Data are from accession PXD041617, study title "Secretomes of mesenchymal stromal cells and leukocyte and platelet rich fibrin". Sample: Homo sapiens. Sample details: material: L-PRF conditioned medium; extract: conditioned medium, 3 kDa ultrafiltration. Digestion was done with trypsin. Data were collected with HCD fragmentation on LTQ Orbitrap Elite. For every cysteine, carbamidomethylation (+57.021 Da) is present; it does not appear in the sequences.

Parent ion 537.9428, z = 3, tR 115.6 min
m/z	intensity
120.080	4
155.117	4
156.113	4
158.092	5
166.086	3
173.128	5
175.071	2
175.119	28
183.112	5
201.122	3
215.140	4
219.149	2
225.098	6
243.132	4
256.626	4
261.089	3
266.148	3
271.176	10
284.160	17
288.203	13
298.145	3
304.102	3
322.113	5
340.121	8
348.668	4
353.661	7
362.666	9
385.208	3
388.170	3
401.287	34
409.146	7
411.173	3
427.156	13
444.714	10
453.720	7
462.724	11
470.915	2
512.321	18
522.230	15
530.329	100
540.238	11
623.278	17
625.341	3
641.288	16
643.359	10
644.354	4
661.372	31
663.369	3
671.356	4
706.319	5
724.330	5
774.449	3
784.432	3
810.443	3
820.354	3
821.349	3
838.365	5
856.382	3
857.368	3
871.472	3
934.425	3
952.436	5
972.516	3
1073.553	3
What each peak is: y4 530.329, y3 401.287, y5 661.372, y1 175.119, y4-H2O 512.321, b6-H2O 623.278, b6 641.288, b5-H2O 522.230, b4 427.156, y2 288.203, b5 540.238, y2-NH3 271.176, y5-H2O 643.359, b7++ 362.666, b3 340.121, b7-H2O++ 353.661, b4-H2O 409.146, internal SH 225.098, b7-H2O 706.319, b8 838.365, internal SL-H2O 183.112, b3-H2O 322.113, b7 724.330, y1-NH3 158.092, internal SL-CO 173.128, internal LT 215.140, internal EI 243.132, b8-NH3 821.349, y6 774.449, b9-NH3 934.425, b8-H2O 820.354, internal ME 261.089, y7-NH3 871.472, b8-NH3++ 411.173, internal SL 201.122, internal SLTT[-18.0106] 385.208, a2 175.071
Possible identities:
1. DSHSLTT[-18.0106]NIMEILR (prob. 60%)
2. DSHSLT[-18.0106]TNIMEILR (prob. 30%)
Protein match: Fibrinogen alpha chain (FGA, P02671) | Species: Homo sapiens | Observed mass: 1610.807 Da